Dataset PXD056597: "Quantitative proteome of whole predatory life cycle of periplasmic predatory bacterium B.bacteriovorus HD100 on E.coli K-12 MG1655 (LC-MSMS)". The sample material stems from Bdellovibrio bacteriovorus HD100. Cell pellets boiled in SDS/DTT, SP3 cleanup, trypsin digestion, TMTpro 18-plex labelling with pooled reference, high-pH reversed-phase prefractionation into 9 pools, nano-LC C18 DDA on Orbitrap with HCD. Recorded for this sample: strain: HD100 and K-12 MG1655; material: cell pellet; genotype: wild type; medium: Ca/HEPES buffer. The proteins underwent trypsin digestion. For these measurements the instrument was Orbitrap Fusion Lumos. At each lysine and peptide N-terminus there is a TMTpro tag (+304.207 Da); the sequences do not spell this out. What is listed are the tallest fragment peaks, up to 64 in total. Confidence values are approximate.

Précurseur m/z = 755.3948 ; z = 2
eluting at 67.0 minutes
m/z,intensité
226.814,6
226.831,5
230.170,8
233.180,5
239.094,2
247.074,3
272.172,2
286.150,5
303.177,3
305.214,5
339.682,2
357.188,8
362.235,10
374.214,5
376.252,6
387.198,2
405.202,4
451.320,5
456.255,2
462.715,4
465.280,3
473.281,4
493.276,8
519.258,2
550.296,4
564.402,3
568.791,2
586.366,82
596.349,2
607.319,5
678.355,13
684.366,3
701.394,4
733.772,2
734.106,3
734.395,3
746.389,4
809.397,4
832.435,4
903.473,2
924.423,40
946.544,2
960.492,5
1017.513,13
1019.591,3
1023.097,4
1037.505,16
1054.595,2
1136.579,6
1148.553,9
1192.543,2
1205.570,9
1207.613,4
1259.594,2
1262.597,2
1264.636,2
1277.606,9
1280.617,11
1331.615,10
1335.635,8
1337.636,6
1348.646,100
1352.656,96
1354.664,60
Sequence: GMGGAMDLVAGAR, 0.99
Formula: C56[13C]7H109N17[15N]2O19S2; Calculated mass: 1508.7764 Da; Matched intensity: 41%; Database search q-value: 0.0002; Precursor neutral mass: 1508.775 Da; Order taken from the database: A12-R13
Peaks accounted for: 586.37 (y6) | 924.42 (b7) | 1037.51 (b8) | 678.36 (b5) | 1017.51 (y11) | 362.24 (b1) | 1148.55 (y12) | 357.19 (y4-NH3) | 493.28 (b2) | 1136.58 (b9) | 305.21 (whole tag) | 286.15 (y3-NH3) | 374.21 (y4) | 960.49 (y10) | 607.32 (b4) | 1207.61 (b10) | 746.39 (prec-H2O++) | 809.40 (b6) | 473.28 (y5) | 701.39 (y7) | 550.30 (b3) | 832.44 (y8) | 303.18 (y3) | 465.28 (a2) | 247.07 (internal MD) | 684.37 (y7-NH3) | 903.47 (y9) | 1264.64 (b11) | 456.26 (y5-NH3)